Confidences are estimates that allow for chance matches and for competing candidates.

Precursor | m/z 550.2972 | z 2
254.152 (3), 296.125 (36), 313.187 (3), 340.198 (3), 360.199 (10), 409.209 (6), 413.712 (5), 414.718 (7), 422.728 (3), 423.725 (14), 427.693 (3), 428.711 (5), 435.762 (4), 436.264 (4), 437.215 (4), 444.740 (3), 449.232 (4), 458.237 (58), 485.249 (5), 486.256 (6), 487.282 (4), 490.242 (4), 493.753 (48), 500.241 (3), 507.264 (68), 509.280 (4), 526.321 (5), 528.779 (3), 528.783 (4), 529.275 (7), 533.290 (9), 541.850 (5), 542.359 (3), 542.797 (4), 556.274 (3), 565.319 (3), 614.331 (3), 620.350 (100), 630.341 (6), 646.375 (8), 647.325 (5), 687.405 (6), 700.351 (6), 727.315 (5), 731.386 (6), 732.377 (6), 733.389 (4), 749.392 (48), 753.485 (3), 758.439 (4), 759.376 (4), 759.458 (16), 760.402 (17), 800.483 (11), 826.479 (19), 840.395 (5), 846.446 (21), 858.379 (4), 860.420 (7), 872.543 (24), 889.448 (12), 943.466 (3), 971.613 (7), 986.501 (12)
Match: LPELEEEIK (0.90)
Elemental formula: C49H82N10O18
Monoisotopic mass: 1098.5809 Da
Explained intensity: 14%
Cleavages seen: 5 of 8
Measured neutral mass: 1098.580 Da
Residues whose order the peaks leave open: I8-K9
Fragment ions:
254.152 3 unknown
296.125 36 unknown
313.187 3 unknown
340.198 3 unknown
360.199 10 unknown
409.209 6 unknown
413.712 5 unknown
414.718 7 unknown
422.728 3 unknown
423.725 14 unknown
427.693 3 unknown
428.711 5 unknown
435.762 4 unknown
436.264 4 unknown
437.215 4 unknown
444.740 3 unknown
449.232 4 unknown
458.237 58 unknown
485.249 5 unknown
486.256 6 unknown
487.282 4 unknown
490.242 4 unknown
493.753 48 y8 2+
500.241 3 unknown
507.264 68 unknown
509.280 4 unknown
526.321 5 unknown
528.779 3 unknown
528.783 4 unknown
529.275 7 unknown
533.290 9 unknown
541.850 5 unknown
542.359 3 unknown
542.797 4 unknown
556.274 3 unknown
565.319 3 unknown
614.331 3 unknown
620.350 100 unknown
630.341 6 unknown
646.375 8 unknown
647.325 5 y5
687.405 6 unknown
700.351 6 unknown
727.315 5 unknown
731.386 6 unknown
732.377 6 unknown
733.389 4 unknown
749.392 48 unknown
753.485 3 unknown
758.439 4 unknown
759.376 4 unknown
759.458 16 unknown
760.402 17 y6
800.483 11 unknown
826.479 19 unknown
840.395 5 b7
846.446 21 unknown
858.379 4 unknown
860.420 7 unknown
872.543 24 unknown
889.448 12 y7
943.466 3 unknown
971.613 7 unknown
986.501 12 y8

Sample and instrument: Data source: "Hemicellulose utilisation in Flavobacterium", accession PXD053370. Organism of origin: Flavobacterium sp. F52. Experimental condition: material: whole cells; medium: minimal A medium with glucose. The proteins had been digested by trypsin. Measured on Orbitrap Fusion.